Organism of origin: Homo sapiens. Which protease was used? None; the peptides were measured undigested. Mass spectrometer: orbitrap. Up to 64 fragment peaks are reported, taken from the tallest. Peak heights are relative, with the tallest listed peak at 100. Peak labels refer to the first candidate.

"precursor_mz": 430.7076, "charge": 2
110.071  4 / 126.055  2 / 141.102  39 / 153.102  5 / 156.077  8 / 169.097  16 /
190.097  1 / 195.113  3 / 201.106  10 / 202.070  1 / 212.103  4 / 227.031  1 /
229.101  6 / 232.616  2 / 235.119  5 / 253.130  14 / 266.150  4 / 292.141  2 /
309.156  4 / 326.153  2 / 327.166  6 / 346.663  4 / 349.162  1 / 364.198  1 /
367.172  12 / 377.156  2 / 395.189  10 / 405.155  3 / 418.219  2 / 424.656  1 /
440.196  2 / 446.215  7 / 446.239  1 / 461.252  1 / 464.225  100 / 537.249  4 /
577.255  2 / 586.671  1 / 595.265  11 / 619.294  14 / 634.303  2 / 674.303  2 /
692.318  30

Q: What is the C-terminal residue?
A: H (histidine).

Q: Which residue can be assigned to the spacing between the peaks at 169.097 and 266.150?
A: The residue mass of proline (P) is 97.053, which matches the gap of 97.053.

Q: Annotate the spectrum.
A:
mz,ion
156.077,y1
253.130,y2
367.172,y4
464.225,y5
232.616,y5(2+)
595.265,y6
692.318,y7
346.663,y7(2+)
395.189,y8(2+)
169.097,b2
266.150,b3
235.119,y2-H2O
292.141,y3-H2O
349.162,y4-H2O
141.102,a2
195.113,internal-PP
201.106,internal-PM-CO
212.103,internal-PGG
229.101,internal-PM
309.156,internal-PGGP
326.153,internal-PPM
440.196,internal-PMPGG
537.249,internal-PPMPGG
110.071,Imm-H

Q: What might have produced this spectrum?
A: APPMPGGPH
Match probability: 0.99

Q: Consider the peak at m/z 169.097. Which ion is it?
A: m/z 169.097 represents b2, namely the first 2 residues (AP), charge 1+.